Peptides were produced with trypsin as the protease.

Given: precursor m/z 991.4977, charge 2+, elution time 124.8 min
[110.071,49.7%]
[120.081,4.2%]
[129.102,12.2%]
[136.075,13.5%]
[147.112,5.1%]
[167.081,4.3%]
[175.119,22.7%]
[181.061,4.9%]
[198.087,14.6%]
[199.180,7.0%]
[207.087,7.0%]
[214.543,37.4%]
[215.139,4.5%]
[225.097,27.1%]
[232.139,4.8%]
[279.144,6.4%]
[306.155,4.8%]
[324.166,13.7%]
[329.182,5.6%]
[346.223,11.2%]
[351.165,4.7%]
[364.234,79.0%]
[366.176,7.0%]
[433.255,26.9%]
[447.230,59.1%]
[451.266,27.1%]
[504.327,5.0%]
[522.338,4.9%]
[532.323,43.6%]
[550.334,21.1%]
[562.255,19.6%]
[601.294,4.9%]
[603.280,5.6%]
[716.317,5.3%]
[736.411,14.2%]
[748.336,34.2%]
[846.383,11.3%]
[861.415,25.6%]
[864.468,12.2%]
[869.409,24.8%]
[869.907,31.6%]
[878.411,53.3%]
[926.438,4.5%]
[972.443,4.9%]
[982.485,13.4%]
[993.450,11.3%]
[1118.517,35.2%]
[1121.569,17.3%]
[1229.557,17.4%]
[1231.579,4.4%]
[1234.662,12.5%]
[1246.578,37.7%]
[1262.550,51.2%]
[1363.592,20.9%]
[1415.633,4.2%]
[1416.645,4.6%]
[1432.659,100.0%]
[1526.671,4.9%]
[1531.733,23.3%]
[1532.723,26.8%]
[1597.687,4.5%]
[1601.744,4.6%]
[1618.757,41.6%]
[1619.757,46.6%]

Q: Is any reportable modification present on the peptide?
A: No modifications to list.

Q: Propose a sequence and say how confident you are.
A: LIHSVWQQEIWDSNAR
Certainty: firm, 99%

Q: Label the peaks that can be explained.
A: 175.119 y1 +R; 447.230 y4 +SNA; 562.255 y5 +D; 748.336 y6 +W; 861.415 y7 +I; 1118.517 y9 +QE; 1246.578 y10 +Q; 1432.659 y11 +W; 1531.733 y12 +V; 1618.757 y13 +S; 878.411 y14^2 +H; 364.234 b3 +LIH; 451.266 b4 +S; 550.334 b5 +V; 736.411 b6 +W; 864.468 b7 +Q; 1121.569 b9 +QE; 1234.662 b10 +I; 972.443 y8-18; 1229.557 y10-17; 1415.633 y11-17; 1601.744 y13-17; 869.409 y14-18^2; 926.438 y15-17^2; 346.223 b3-18; 433.255 b4-18; 532.323 b5-18; 199.180 a2; 522.338 a5; 982.485 precursor-18^2; 207.087 int HS-18; 225.097 int HS; 306.155 int HSV-18; 324.166 int HSV; 110.071 Imm-H; 869.907 y14-18^2 iso1; 1416.645 y11-17 iso1; 1532.723 y12 iso1; 1619.757 y13 iso1